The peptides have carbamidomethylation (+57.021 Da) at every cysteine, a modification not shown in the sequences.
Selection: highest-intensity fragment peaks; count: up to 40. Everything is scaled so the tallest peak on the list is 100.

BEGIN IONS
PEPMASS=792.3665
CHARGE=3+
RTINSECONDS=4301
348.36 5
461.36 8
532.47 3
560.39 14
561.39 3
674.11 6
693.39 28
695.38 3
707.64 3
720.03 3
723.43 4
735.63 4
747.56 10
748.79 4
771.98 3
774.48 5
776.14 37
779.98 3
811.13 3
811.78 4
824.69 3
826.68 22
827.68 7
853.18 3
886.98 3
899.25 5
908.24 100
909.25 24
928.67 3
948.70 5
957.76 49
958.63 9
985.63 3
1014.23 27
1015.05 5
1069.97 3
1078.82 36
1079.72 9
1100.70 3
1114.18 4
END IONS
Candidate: FAELVYTGFWHSPECEFVR at M+1 [50%]; else FAELVYTGFWHSPECEFVR(cit) [5%]
The 1 Da shift has two readings: isotope or deamidation.
Fragment assignments (top candidate):
b3 348.36
b4 461.36
b5 560.39
b5 13C 561.39
y10++ 674.11
y5-NH3 693.39
b12++ 720.03
b6 723.43
y11++ 747.56
y12++ 776.14
y13++ 826.68
y14++ 908.24
y15++ 957.76
y16++ 1014.23
y17++ 1078.82
b18++ 1100.70
y18++ 1114.18

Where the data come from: The sample derives from Mus musculus. Tissue protein extracts separated by SDS-PAGE (65 µg), gel slices digested in-gel with trypsin; phosphopeptides enriched by SCX fractionation and IMAC; LC-MS/MS on LTQ-Velos-Orbitrap. The digest was prepared with trypsin. Fragmentation type: CID. Fragment m/z values are accurate only to about 0.5.